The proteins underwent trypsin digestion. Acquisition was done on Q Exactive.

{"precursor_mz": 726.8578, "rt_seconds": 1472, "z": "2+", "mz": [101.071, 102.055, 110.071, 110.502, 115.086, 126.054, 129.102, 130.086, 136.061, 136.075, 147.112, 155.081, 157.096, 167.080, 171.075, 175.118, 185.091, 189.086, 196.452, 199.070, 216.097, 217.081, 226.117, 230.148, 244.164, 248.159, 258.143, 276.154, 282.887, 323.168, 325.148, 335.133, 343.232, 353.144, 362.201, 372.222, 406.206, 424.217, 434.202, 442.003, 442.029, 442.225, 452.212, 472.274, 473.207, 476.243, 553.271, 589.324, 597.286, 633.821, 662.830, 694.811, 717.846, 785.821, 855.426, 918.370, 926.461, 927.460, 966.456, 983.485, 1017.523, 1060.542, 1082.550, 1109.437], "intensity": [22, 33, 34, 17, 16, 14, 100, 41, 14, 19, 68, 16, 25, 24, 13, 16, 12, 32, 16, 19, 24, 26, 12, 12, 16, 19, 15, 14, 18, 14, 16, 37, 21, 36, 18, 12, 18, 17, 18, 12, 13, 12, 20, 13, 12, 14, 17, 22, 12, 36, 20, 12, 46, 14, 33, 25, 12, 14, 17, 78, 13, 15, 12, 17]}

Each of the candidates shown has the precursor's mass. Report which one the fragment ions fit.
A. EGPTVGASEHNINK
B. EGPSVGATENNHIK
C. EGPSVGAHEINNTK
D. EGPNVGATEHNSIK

Option: C; peptide: EGPSVGAHEINNTK. Count of matched b and y ions: 2 for A, 6 for B, 10 for C and 2 for D.

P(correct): 99%
Identified fragments: y1 (147.112) | y2 (248.159) | y3 (362.201) | y4 (476.243) | y5 (589.324) | y7 (855.426) | y8 (926.461) | y9 (983.485) | y10 (1082.550) | y12^2 (633.821) | y1-H2O (129.102) | y1-NH3 (130.086) | y2-H2O (230.148) | y9-NH3 (966.456) | b4-H2O (353.144) | b5-H2O (452.212) | a1 (102.055) | parent-H2O^2 (717.846) | imm(H) (110.071) | y8 iso1 (927.460)